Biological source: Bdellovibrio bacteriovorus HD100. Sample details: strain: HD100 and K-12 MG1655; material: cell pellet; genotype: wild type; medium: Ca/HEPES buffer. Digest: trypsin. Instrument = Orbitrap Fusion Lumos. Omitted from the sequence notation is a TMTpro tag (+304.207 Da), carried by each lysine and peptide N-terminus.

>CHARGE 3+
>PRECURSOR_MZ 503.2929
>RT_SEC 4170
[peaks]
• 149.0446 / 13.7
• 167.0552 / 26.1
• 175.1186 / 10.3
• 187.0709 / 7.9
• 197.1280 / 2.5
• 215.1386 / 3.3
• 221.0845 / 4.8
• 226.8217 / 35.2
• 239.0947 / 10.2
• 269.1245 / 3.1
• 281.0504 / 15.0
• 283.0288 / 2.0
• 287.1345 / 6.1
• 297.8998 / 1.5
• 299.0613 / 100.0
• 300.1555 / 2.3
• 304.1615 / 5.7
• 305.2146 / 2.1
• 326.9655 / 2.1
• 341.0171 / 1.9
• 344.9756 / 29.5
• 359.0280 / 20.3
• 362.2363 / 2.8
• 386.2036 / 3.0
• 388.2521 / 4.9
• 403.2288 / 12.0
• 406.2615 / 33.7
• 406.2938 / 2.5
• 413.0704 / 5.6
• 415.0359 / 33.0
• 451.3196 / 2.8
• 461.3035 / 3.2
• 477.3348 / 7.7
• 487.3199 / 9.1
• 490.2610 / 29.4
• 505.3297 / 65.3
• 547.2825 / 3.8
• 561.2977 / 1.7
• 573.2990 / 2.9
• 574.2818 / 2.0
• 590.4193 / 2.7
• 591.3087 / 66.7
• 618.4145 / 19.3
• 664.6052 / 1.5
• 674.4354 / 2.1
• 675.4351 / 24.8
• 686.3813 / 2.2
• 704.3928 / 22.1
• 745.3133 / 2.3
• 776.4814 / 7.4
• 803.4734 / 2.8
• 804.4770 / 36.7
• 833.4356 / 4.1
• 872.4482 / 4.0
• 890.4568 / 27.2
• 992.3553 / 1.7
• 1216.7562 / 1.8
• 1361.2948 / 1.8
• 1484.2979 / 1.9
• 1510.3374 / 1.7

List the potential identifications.
1. TVIGEITSVER [very high]

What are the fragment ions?
175.1186 → y1
187.0709 → internal GE
197.1280 → internal IT-H2O
215.1386 → internal IT
287.1345 → y2-NH3
300.1555 → internal IGE
304.1615 → y2
305.2146 → cleaved tag
386.2036 → y3-NH3
403.2288 → y3
406.2615 → b1
477.3348 → a2
487.3199 → b2-H2O
490.2610 → y4
505.3297 → b2
573.2990 → y5-H2O
574.2818 → y5-NH3
590.4193 → a3
591.3087 → y5
618.4145 → b3
675.4351 → b4
686.3813 → y6-H2O
704.3928 → y6
776.4814 → a5
804.4770 → b5
833.4356 → y7
872.4482 → y8-H2O
890.4568 → y8

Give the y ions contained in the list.
y1, y2, y3, y4, y5, y6, y7 and y8.

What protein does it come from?
Uncharacterized protein (Bd2162, Q6ML58), residues 37 to 47.

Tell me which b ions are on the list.
b1, b2, b3, b4 and b5.

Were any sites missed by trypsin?
No missed cleavages.